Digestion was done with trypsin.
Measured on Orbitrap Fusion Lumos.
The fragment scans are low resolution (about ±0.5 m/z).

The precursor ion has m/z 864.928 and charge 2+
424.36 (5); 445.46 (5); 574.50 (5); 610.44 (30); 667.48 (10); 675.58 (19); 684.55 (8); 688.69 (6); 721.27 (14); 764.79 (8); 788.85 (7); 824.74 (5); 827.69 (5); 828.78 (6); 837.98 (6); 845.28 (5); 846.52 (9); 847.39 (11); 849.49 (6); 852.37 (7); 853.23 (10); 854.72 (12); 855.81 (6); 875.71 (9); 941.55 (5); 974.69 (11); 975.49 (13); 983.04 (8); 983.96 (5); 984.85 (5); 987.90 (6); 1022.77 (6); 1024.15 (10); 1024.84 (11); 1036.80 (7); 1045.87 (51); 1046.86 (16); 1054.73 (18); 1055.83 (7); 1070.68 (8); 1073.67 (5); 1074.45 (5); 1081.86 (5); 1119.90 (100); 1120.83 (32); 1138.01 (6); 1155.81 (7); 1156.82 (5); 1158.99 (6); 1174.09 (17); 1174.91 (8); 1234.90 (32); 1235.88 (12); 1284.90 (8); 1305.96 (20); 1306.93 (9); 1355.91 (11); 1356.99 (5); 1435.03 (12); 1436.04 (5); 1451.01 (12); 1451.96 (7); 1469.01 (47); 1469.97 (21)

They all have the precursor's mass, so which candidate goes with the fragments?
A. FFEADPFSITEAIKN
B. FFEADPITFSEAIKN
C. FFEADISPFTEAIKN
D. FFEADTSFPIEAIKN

A = FFEADPFSITEAIKN. Matches among the b and y ions: 19 for A, 13 for B, 14 for C and 12 for D.

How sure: 0.99
Explained peaks:
424.36: b3
445.46: y4
574.50: y5
610.44: b5
675.58: y6
788.85: y7
854.72: b7
855.81: b7 iso1
875.71: y8
941.55: b8
1022.77: y9
1036.80: b9-H2O
1054.73: b9
1055.83: b9 iso1
1119.90: y10
1120.83: y10 iso1
1155.81: b10
1156.82: b10 iso1
1234.90: y11
1235.88: y11 iso1
1284.90: b11
1305.96: y12
1306.93: y12 iso1
1355.91: b12
1356.99: b12 iso1
1435.03: y13
1436.04: y13 iso1
1451.01: b13-H2O
1469.01: b13
1469.97: b13 iso1